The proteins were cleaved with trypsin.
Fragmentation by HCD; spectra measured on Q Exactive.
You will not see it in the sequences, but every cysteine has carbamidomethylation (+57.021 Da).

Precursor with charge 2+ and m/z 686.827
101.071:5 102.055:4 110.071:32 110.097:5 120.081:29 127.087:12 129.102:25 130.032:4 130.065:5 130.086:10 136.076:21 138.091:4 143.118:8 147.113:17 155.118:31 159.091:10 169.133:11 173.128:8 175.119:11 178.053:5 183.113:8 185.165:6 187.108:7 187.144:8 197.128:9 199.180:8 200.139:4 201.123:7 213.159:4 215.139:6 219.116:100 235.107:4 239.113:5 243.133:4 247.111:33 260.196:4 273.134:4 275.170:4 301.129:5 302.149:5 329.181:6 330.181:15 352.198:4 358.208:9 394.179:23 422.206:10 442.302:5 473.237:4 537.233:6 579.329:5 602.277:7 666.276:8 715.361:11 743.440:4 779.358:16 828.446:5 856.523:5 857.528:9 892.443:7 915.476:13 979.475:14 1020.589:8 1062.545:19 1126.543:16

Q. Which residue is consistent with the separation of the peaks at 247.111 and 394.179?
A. The distance between the peaks is 147.068, which fits the residue mass of phenylalanine (F), 147.068.

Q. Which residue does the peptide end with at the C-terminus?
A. K, that is, lysine.

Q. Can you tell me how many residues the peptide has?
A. Number of residues: 12.

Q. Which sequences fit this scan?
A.
1. M[+15.9949]VFSILEDM[+15.9949]GAK | 99%

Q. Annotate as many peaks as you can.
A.
- 147.113: y(1)
- 275.170: y(3)
- 422.206: y(4)
- 537.233: y(5)
- 666.276: y(6)
- 779.358: y(7)
- 892.443: y(8)
- 979.475: y(9)
- 1126.543: y(10)
- 247.111: b(2)
- 394.179: b(3)
- 129.102: y(1)-18
- 130.086: y(1)-17
- 200.139: y(2)-18
- 201.123: y(2)-17
- 358.208: y(4)-64
- 473.237: y(5)-64
- 602.277: y(6)-64
- 715.361: y(7)-64
- 828.446: y(8)-64
- 915.476: y(9)-64
- 1062.545: y(10)-64
- 183.113: b(2)-64
- 330.181: b(3)-64
- 219.116: a(2)
- 215.139: int. LE-28
- 235.107: int. FS
- 243.133: int. LE
- 102.055: E immonium
- 120.081: F immonium